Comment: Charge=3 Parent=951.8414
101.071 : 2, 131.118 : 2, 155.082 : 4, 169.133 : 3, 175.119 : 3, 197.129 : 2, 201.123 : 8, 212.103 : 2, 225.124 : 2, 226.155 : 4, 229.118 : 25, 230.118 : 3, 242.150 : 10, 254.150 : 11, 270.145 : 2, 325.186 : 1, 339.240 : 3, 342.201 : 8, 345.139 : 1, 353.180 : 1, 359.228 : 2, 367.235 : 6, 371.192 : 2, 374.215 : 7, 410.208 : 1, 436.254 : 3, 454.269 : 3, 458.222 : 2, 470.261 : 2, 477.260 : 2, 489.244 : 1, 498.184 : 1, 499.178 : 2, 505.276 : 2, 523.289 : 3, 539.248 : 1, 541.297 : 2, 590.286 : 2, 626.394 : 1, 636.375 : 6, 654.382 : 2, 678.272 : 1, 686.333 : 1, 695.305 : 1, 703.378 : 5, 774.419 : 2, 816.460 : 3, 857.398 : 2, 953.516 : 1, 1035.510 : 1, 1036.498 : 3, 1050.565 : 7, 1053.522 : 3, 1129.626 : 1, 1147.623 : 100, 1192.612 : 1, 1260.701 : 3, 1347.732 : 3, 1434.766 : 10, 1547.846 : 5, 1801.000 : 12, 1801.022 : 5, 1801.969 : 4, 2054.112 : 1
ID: VEIQTDNGPVPGVISSIPPHLLTDAQR
Assignment confidence: firm, 99%
Alternative assignments: n/a
Precursor error: -0.3 ppm
Matched intensity: 82%
Backbone bonds with an ion: 20 of 26
Stretches of unproven order: V1-E2, T5-D6, P9-V10, P11-V13, A25-Q26
Annotation: y1 at 175.12; y3 at 374.22; y4 at 489.24; y5 at 590.29; y6 at 703.38; y7 at 816.46; y8 at 953.52; y8(2+) at 477.26; y9 at 1050.57; y10 at 1147.62; y11 at 1260.70; y12 at 1347.73; y13 at 1434.77; y14 at 1547.85; y14(2+) at 774.42; y17 at 1801.00; y20 at 2054.11; y23(2+) at 1192.61; b2 at 229.12; b3 at 342.20; b4 at 470.26; b6 at 686.33; b8 at 857.40; b10 at 1053.52; y10-18 at 1129.63; b10-18 at 1035.51; b10-17 at 1036.50; a2 at 201.12; internal GP at 155.08; internal PV-28 at 169.13; internal PV at 197.13; internal IQ at 242.15; internal GPV at 254.15; internal QTD at 345.14; internal EIQ-18 at 353.18; internal PGVI at 367.24; internal EIQ at 371.19; internal IQTD at 458.22; internal PGVISS at 541.30; Imm-Q at 101.07

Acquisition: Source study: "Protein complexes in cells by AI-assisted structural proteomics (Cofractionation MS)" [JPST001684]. The sample analysed here came from Bacillus subtilis subsp. subtilis str. 168. Cleaved with trypsin. Run on Q Exactive.